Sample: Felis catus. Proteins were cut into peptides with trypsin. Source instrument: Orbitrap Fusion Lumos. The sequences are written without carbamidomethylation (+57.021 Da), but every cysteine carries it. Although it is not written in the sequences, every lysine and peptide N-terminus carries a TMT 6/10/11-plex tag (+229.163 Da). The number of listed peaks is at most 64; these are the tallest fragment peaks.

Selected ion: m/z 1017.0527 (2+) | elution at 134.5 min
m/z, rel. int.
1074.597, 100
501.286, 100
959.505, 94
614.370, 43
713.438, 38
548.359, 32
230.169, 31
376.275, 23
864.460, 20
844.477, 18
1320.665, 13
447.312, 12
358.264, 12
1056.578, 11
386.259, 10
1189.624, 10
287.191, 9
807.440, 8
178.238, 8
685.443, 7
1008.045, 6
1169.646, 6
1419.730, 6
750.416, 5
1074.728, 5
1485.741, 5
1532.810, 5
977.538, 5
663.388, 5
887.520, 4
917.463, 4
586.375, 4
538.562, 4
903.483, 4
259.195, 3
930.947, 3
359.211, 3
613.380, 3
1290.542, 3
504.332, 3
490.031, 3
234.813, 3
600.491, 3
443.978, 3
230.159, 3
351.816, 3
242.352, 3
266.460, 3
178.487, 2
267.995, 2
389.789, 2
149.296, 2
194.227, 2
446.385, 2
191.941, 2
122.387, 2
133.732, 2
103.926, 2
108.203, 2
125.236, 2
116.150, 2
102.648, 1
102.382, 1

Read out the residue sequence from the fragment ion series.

The precursor ion at m/z 1017.0527 carries charge 2+, so its neutral mass is 2032.091 Da.

y ions: C-terminus first, starting mass water plus a proton (19.018):
y1 376.275: +357.257 = K(+229.16)
y2 447.312: +71.037 = A
y3 548.359: +101.047 = T
y4 663.388: +115.029 = D
y5 750.416: +87.028 = S
y6 807.440: +57.024 = G
y7 864.460: +57.020 = G
y8 977.538: +113.078 = L/I
y9 1074.597: +97.059 = P
y10 1189.624: +115.027 = D
y11 1320.665: +131.041 = M
y12 1419.730: +99.065 = V
y13 1532.810: +113.080 = L/I
Final y -> MH+: 500.29 = possibly D + R, after taking off the terminal +229.16

Here is the b series, read from the N-terminus and starting from a proton (1.007):
b1 287.191: +286.184 = G with the terminal +229.16
b2 386.259: +99.068 = V
b3 501.286: +115.027 = D
b4 614.370: +113.084 = L/I
b5 713.438: +99.068 = V
b6 844.477: +131.039 = M
b7 959.505: +115.028 = D
b9 1169.646: +210.141 = possibly L/I + P
b? 1485.741: +316.095 = an unresolved gap
Spacing between the final b ion and MH+ minus water: 529.35 = an unresolved gap

GVDIVMDPLGGSDTAK is the matched peptide, and its calculated mass is 2032.092 Da. The masses do not tell L from I, so that choice is not read from the ladders.

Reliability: 0.99
Explained peaks: 376.275: y1+, 447.312: y2+, 548.359: y3+, 663.388: y4+, 750.416: y5+, 807.440: y6+, 864.460: y7+, 977.538: y8+, 1074.597: y9+, 1189.624: y10+, 1320.665: y11+, 1419.730: y12+, 1532.810: y13+, 287.191: b1+, 386.259: b2+, 501.286: b3+, 614.370: b4+, 713.438: b5+, 844.477: b6+, 959.505: b7+, 1169.646: b9+, 1485.741: b13+, 259.195: a1+, 358.264: a2+, 586.375: a4+, 685.443: a5+, 1008.045: precursor-H2O++, 230.169: tag ion